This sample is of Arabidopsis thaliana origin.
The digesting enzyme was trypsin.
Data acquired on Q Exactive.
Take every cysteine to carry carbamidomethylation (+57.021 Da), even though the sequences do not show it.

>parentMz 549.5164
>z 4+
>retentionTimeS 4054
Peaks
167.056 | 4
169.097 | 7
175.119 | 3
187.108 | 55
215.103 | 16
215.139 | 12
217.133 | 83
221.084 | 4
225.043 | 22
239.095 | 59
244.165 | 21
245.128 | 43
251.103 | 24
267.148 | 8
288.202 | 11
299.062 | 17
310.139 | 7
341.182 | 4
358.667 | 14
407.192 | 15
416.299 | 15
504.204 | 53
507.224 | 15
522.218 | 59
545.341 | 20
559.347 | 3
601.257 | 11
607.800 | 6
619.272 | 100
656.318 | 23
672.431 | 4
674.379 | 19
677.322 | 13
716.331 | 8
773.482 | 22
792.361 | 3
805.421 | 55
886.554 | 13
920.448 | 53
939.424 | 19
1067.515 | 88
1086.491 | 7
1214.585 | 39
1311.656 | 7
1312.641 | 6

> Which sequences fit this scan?
  DYKDPPPAPFFDMEELRK (secure)

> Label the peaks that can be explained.
- 619.272: b5
- 1067.515: y8
- 217.133: int PF-CO
- 522.218: b4
- 805.421: y6
- 504.204: b4-H2O
- 920.448: y7
- 245.128: int PF
- 1214.585: y9
- 251.103: a2
- 656.318: y10++
- 545.341: y4
- 674.379: y5
- 507.224: int PFFD
- 416.299: y3
- 407.192: b3
- 358.667: b6++
- 601.257: b5-H2O
- 716.331: b6
- 1311.656: y10
- 169.097: int PA
- 310.139: b5++
- 607.800: y9++
- 341.182: int KDP

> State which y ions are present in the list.
y3, y4, y5, y6, y7, y8, y9 and y10.

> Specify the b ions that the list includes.
b3, b4, b5 and b6.